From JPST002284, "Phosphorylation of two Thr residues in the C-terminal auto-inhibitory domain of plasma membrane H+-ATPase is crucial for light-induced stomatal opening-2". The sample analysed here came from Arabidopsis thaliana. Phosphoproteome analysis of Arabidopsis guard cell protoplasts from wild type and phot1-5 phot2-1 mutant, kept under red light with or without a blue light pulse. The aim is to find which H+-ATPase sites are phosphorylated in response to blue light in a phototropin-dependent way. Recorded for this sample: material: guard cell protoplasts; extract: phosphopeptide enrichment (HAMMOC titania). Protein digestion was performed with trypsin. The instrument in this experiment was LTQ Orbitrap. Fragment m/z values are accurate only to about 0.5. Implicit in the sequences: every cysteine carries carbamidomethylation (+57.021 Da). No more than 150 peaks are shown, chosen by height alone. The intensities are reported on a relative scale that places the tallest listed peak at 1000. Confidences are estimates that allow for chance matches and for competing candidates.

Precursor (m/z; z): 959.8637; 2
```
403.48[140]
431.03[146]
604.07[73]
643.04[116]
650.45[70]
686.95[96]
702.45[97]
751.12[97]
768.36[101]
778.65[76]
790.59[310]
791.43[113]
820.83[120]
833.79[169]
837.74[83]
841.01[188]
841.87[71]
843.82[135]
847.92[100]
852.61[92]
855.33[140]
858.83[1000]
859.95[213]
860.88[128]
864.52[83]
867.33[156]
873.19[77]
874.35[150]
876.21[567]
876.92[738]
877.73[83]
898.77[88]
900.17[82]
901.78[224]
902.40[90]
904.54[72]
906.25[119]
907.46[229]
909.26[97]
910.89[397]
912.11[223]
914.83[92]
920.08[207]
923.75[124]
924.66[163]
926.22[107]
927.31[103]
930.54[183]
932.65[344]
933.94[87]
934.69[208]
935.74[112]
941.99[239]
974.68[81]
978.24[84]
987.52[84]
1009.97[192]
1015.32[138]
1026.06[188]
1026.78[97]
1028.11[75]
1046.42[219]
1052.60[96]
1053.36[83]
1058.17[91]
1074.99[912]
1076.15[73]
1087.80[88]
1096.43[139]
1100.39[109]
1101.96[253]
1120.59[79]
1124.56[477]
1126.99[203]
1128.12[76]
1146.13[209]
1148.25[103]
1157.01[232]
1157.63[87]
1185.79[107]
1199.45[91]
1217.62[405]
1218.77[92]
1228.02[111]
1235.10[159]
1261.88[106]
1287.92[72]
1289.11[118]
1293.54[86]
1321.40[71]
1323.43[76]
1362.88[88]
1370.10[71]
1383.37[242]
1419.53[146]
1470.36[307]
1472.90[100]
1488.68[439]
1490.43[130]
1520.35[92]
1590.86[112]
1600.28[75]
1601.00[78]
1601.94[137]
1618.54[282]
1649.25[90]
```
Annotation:
- y6, 702.45
- y8, 932.65
- y9, 1046.42
- y13, 1488.68
- b9, 987.52
- b11, 1217.62
- b13, 1419.53
- y6-H3PO4, 604.07
- y12-H3PO4, 1293.54
- b15-H2O, 1601.00
- p-H3PO4^2+, 910.89
- b11 iso1, 1218.77
Peptide call: IFGLPDDDNTEDSAQDS[+79.9663]
Conf.: probable
Theoretical neutral mass: 1917.7153 Da; Bond coverage: 5 of 16; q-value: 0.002; Residues the ladder does not order: I1-L4, P5-D8, T10-E11, D12-S13, A14-S17